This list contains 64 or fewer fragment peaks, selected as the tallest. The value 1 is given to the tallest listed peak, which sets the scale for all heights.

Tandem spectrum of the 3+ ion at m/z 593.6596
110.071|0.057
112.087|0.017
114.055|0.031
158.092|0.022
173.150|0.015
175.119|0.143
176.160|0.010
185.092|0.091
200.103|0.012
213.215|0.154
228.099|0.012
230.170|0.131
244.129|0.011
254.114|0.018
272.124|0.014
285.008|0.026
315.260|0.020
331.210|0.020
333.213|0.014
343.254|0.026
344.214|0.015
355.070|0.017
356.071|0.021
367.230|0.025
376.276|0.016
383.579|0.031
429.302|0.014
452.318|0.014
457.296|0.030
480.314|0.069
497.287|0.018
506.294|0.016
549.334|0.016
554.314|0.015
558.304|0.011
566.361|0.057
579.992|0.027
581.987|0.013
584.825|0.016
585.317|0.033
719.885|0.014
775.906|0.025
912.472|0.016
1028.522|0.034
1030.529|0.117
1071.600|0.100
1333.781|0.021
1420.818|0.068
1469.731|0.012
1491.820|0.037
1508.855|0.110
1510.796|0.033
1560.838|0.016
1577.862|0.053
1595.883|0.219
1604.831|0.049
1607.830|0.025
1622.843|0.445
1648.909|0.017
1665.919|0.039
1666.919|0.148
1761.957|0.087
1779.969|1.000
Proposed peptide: (ac)-AASSSGEK(tmt)EK(tmt)ER
How sure: fairly confident
Formula: C68[13C]8H129N19[15N]2O27
Monoisotopic mass: 1777.9576 Da
Precursor mass error: -0.3 ppm
Taxon: Homo sapiens
Order taken from the database: G6-E9, K10-E11
Fragment annotation:
110.071|0.057 [unassigned]
112.087|0.017 [imm(R-NH3)]
114.055|0.031 [b1]
158.092|0.022 [y1-NH3]
173.150|0.015 [unassigned]
175.119|0.143 [y1]
176.160|0.010 [unassigned]
185.092|0.091 [b2]
200.103|0.012 [unassigned]
213.215|0.154 [unassigned]
228.099|0.012 [unassigned]
230.170|0.131 [whole tag]
244.129|0.011 [a3]
254.114|0.018 [b3-H2O]
272.124|0.014 [b3]
285.008|0.026 [unassigned]
315.260|0.020 [unassigned]
331.210|0.020 [y3++]
333.213|0.014 [unassigned]
343.254|0.026 [unassigned]
344.214|0.015 [unassigned]
355.070|0.017 [unassigned]
356.071|0.021 [unassigned]
367.230|0.025 [unassigned]
376.276|0.016 [unassigned]
383.579|0.031 [unassigned]
429.302|0.014 [unassigned]
452.318|0.014 [unassigned]
457.296|0.030 [unassigned]
480.314|0.069 [unassigned]
497.287|0.018 [unassigned]
506.294|0.016 [unassigned]
549.334|0.016 [unassigned]
554.314|0.015 [unassigned]
558.304|0.011 [unassigned]
566.361|0.057 [unassigned]
579.992|0.027 [unassigned]
581.987|0.013 [unassigned]
584.825|0.016 [unassigned]
585.317|0.033 [unassigned]
719.885|0.014 [unassigned]
775.906|0.025 [unassigned]
912.472|0.016 [unassigned]
1028.522|0.034 [unassigned]
1030.529|0.117 [unassigned]
1071.600|0.100 [unassigned]
1333.781|0.021 [y7]
1420.818|0.068 [y8]
1469.731|0.012 [unassigned]
1491.820|0.037 [unassigned]
1508.855|0.110 [unassigned]
1510.796|0.033 [unassigned]
1560.838|0.016 [unassigned]
1577.862|0.053 [y10-NH3]
1595.883|0.219 [unassigned]
1604.831|0.049 [unassigned]
1607.830|0.025 [unassigned]
1622.843|0.445 [unassigned]
1648.909|0.017 [unassigned]
1665.919|0.039 [y11]
1666.919|0.148 [unassigned]
1761.957|0.087 [unassigned]
1779.969|1.000 [unassigned]

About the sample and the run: The sample is from Homo sapiens. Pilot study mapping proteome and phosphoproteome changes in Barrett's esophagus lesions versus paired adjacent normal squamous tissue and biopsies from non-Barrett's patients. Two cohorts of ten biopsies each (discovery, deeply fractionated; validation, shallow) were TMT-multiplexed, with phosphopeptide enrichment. Recorded for this sample: material: esophageal biopsy; multiplexed: Barrett's esophagus, paired adjacent normal and non-Barrett's control biopsies. The digesting enzyme was trypsin. Data were collected on Q Exactive HF-X. Fragments with a clear isotope pattern were recalculated as singly charged ions.